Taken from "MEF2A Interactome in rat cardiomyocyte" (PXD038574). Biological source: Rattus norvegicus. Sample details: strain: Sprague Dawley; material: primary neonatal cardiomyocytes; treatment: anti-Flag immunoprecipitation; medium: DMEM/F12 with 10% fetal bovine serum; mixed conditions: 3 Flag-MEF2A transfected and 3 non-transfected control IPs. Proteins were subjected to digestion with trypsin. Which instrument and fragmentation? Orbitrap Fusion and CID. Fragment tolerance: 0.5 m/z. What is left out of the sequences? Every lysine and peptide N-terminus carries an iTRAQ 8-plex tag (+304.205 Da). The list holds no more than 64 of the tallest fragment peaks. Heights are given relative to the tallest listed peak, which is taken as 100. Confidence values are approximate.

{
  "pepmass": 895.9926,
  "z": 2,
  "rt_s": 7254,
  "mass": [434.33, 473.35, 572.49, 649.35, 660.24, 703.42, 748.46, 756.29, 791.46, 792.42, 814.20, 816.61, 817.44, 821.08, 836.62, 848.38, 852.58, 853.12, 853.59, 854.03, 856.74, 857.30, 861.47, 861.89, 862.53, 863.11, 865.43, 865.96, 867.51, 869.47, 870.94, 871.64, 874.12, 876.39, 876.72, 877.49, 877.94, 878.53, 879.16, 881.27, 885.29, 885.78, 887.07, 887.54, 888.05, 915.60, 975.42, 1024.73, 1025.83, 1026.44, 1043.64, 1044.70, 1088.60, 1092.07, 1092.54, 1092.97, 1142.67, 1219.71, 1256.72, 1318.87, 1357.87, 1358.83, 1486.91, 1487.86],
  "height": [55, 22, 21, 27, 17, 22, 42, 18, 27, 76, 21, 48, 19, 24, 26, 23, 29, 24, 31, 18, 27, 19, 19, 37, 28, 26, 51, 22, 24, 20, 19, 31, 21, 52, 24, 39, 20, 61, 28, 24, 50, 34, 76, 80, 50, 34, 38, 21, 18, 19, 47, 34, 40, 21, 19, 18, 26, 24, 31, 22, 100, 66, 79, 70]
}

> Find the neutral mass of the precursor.
1789.971 Da, i.e. (m/z − 1.00728) × 2.

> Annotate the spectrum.
mz,ion
473.35,y5
572.49,y6 +V
703.42,y7 +M
816.61,y8 +L
915.60,y9 +V
1043.64,y10 +Q
1142.67,y11 +V
1256.72,y12 +N
1357.87,y13 +T
434.33,b1 +E
649.35,b3 +TN
748.46,b4 +V
876.39,b5 +Q
975.42,b6 +V
1088.60,b7 +L
1219.71,b8 +M
1318.87,b9 +V
848.38,a5
887.07,prec-H2O 2+
817.44,y8 isotope
1044.70,y10 isotope
1358.83,y13 isotope

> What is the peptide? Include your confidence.
- ETNVQVLMVLGAGR (0.99)